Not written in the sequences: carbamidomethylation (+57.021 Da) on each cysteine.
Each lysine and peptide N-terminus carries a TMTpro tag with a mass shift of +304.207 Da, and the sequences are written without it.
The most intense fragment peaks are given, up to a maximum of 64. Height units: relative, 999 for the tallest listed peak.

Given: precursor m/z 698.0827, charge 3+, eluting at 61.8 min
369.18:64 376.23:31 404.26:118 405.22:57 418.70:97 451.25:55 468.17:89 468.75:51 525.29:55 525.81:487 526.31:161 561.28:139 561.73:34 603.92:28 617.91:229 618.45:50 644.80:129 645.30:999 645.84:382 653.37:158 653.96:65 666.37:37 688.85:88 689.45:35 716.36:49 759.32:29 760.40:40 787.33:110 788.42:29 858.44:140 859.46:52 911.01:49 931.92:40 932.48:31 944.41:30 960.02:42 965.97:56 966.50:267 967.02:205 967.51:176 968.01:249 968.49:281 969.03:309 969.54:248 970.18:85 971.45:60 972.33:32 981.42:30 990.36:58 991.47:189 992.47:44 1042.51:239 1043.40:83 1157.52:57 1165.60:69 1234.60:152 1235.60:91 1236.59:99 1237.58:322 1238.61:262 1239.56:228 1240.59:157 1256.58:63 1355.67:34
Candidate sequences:
- KVVDAIAATQTNPR [high, 99%]
Formula: C79[13C]14H160N22[15N]4O27; Precursor mass error: -1.7 ppm; Share of listed intensity explained: 30%; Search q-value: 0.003; Protein's organism: Streptomyces formicae; Neutral mass: 2091.226 Da
Fragment assignments:
525.81 → b4^2+
1042.51 → y10
617.91 → b6^2+
653.37 → b7^2+
1234.60 → b6
858.44 → y8
561.28 → b5^2+
787.33 → y7
418.70 → b2^2+
1235.60 → b6 isotope
468.17 → b3^2+
688.85 → b8^2+
1043.40 → y10 isotope
1256.58 → y12
971.45 → y9
1157.52 → y11
859.46 → y8 isotope
716.36 → y6
911.01 → b12^2+
1355.67 → y13
972.33 → y9 isotope
788.42 → y7 isotope

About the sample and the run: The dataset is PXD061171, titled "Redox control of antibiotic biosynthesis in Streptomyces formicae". The sample derives from Streptomyces formicae. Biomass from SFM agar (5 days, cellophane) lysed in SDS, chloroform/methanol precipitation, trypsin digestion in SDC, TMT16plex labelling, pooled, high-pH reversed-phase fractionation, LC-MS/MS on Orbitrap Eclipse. Experimental condition: material: whole-cell biomass; medium: SFM agar; time: 5 days growth. Protease for the digest: trypsin. How were the spectra acquired? On Orbitrap Eclipse, using CID. Fragment masses are of low resolution, good to about 0.5 m/z.